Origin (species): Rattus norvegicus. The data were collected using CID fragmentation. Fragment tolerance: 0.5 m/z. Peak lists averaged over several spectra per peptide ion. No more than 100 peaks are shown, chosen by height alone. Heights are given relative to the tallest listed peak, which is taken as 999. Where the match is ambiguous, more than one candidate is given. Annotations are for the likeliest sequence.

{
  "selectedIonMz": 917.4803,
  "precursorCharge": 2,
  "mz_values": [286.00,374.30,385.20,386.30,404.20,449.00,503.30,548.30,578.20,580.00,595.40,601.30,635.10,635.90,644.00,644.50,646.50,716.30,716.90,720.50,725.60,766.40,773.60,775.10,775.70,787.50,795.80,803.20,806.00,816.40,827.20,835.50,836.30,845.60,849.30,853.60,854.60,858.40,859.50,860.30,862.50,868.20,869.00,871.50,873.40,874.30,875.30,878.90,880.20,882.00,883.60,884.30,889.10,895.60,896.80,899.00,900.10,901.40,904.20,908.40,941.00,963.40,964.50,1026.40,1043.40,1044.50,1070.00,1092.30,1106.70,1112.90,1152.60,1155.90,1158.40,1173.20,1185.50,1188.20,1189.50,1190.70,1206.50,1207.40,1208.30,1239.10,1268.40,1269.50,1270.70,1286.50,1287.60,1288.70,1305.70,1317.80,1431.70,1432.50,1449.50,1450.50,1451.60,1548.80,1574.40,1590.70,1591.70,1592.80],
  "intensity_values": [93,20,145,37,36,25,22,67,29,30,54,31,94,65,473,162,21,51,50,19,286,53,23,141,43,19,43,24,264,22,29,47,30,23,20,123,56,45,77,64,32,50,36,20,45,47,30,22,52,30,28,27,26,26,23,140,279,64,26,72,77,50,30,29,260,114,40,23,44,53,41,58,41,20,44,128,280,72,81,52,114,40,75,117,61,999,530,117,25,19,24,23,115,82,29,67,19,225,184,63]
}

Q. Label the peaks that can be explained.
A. y11+ (1286.50); y11+ isotope (1287.60); y11++ (644.00); y12++ (725.60); y10+ (1189.50); b13+ (1590.70); b13+ isotope (1591.70); b3+ (385.20); y13++ (775.10); y11-NH3+ (1269.50); y12+ (1449.50); b2+ (286.00); y12+ isotope (1450.50); prec-H2O++ (908.40); y10+ isotope (1190.70); y13+ (1548.80); b4+ (548.30); y11-NH3+ isotope (1270.70); y8+ (963.40); b3+ isotope (386.30); y8+ isotope (964.50); y5+ (578.20); y12-H2O+ (1431.70)

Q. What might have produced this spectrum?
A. VWVYPPEKKENGYPK (99%)